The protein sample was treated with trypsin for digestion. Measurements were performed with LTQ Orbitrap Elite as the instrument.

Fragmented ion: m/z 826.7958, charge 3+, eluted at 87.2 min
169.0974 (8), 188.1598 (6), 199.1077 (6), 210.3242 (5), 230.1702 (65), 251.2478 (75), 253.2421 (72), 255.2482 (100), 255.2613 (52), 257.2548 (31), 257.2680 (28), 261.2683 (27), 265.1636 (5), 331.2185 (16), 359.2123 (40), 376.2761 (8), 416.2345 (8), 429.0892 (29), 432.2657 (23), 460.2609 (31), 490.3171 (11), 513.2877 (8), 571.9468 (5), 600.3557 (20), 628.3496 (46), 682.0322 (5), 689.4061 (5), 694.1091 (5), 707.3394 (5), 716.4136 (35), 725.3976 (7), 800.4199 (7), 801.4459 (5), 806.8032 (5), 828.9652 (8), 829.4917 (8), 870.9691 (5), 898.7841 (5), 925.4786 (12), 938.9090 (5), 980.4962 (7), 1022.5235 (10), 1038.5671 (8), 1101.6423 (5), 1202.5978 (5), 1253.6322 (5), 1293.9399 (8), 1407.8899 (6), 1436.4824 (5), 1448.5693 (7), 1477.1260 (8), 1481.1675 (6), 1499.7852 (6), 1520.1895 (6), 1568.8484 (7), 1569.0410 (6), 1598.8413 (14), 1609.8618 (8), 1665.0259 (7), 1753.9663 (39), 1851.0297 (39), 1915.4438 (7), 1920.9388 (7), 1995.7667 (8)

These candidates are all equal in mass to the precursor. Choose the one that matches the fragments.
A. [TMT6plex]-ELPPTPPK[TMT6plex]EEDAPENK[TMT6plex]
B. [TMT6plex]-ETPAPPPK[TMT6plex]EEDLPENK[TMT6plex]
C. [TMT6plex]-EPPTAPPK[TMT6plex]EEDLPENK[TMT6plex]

Option B. b and y ions with a match: 4 for A, 12 for B and 9 for C.

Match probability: 99%
Assignments: 230.1702 intact tag; 628.3496 b4; 359.2123 b1; 1851.0297 y12; 1753.9663 y11; 716.4136 y4; 460.2609 b2; 432.2657 a2; 600.3557 a4; 331.2185 a1; 925.4786 int(PPK[TMT6plex]EED); 490.3171 y2; 828.9652 y10^2; 829.4917 y5; 376.2761 y1; 725.3976 b5; 1202.5978 y8